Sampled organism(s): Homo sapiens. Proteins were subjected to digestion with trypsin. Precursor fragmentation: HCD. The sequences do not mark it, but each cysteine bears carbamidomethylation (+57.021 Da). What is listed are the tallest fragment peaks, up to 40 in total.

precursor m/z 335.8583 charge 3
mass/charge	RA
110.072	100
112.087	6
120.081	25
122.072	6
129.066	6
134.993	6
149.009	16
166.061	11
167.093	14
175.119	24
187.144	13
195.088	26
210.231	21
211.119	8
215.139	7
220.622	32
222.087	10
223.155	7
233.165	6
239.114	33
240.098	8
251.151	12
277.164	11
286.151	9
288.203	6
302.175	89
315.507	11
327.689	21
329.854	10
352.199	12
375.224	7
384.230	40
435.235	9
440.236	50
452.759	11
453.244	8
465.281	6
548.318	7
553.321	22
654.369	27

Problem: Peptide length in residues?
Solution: Residue count: 8.

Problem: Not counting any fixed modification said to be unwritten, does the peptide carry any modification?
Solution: No, none.

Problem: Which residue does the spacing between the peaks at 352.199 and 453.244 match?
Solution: A residue mass of 101.048, that of threonine (T), matches the observed gap of 101.045.

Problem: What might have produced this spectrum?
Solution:
1. THLTLHQR: very high, 99%

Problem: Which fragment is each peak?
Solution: 175.119 = y1; 440.236 = y3; 220.622 = y3²⁺; 553.321 = y4; 277.164 = y4²⁺; 654.369 = y5; 327.689 = y5²⁺; 384.230 = y6²⁺; 452.759 = y7²⁺; 302.175 = y7³⁺; 239.114 = b2; 352.199 = b3; 453.244 = b4; 286.151 = y2-NH3; 375.224 = y6-H2O²⁺; 435.235 = b4-H2O; 548.318 = b5-H2O; 211.119 = a2; 329.854 = precursor-H2O³⁺; 187.144 = LT-CO internal; 215.139 = LT internal; 223.155 = HL-CO internal; 251.151 = HL internal; 465.281 = HLTL internal; 110.072 = imm(H); 112.087 = imm(R-NH3)